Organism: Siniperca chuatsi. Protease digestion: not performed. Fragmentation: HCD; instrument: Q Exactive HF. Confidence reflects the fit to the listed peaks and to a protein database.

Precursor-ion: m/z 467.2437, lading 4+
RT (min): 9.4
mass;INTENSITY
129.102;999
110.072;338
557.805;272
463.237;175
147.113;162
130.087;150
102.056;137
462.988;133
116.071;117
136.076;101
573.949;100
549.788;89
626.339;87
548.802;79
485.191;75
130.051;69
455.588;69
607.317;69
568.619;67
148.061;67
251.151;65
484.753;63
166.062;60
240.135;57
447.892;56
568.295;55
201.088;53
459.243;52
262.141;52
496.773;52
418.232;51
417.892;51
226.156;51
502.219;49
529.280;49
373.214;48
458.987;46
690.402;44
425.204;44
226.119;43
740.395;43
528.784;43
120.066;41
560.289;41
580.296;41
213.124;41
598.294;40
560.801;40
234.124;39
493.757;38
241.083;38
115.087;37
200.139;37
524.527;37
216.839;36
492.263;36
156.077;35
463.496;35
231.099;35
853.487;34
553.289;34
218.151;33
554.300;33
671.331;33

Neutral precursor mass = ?
Neutral mass: 1864.946 Da; formula: (m/z − 1.00728) × 4.

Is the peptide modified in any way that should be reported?
Negative.

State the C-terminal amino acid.
K, that is, lysine.

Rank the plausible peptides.
KEEDIHPRNPPKYDK
How sure: 0.99

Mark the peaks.
- immonium E, 102.06
- immonium H, 110.07
- y_1-H2O, 129.10
- y_1-NH3, 130.09
- immonium Y, 136.08
- y_1, 147.11
- b_2-H2O, 240.14
- y_2, 262.14
- y_10^3, 417.89
- y_3, 425.20
- y_11^3, 455.59
- parent-NH3^4, 462.99
- parent-NH3^4 13C, 463.24
- b_4-NH3, 485.19
- b_4, 502.22
- y_9-H2O^2, 548.80
- y_4, 553.29
- y_9^2, 557.81
- b_9^2, 560.29
- b_14^3, 573.95
- y_10^2, 626.34
- int. PRNPPK, 690.40
- y_12^2, 740.40